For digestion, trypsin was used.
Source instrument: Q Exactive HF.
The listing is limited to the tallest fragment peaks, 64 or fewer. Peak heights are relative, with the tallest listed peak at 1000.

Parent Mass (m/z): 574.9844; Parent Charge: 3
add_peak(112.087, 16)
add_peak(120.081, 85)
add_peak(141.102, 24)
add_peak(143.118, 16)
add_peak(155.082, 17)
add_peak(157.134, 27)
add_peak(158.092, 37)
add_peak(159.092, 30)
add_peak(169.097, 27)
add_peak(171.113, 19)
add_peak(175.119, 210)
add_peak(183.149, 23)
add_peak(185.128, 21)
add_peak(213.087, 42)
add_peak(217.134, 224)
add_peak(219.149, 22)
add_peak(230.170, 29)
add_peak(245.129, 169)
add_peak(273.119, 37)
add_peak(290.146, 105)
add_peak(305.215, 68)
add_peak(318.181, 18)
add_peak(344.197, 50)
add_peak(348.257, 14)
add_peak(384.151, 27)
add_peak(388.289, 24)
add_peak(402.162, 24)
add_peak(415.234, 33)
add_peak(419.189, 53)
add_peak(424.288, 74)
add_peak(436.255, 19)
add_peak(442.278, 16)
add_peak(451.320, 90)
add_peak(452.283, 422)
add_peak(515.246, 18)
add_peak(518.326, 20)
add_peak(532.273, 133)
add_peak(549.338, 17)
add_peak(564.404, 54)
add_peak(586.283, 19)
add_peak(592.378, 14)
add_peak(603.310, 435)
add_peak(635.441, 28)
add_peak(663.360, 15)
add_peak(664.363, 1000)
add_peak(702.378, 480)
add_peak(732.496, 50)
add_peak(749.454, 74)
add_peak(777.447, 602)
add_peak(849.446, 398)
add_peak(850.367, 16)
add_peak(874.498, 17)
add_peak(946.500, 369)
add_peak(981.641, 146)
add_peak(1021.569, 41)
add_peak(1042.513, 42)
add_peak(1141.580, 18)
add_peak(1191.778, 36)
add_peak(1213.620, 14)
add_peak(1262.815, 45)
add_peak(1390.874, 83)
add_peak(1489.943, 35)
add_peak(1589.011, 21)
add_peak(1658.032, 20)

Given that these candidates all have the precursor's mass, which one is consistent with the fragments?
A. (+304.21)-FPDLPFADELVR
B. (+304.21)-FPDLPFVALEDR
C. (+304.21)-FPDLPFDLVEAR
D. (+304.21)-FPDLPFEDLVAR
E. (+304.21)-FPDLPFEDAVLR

Answer: B

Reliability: 99%
Fragment annotation: 664.363 b3; 777.447 b4; 702.378 y6; 603.310 y5; 452.283 b1; 849.446 y7; 946.500 y8; 217.134 int. PF-CO; 175.119 y1; 245.129 int. PF; 532.273 y4; 290.146 y2; 120.081 imm. F; 424.288 a1; 749.454 a4; 305.215 cleaved tag; 419.189 y3; 344.197 int. PFV; 213.087 int. PD; 1021.569 b6; 158.092 y1-NH3; 273.119 y2-NH3; 415.234 int. PFVA; 157.134 int. AL-CO; 402.162 y3-NH3; 185.128 int. AL; 586.283 y5-NH3; 171.113 int. VA; 515.246 y4-NH3; 318.181 int. FVA; 549.338 b2; 874.498 b5; 143.118 int. VA-CO; 112.087 imm. R-NH3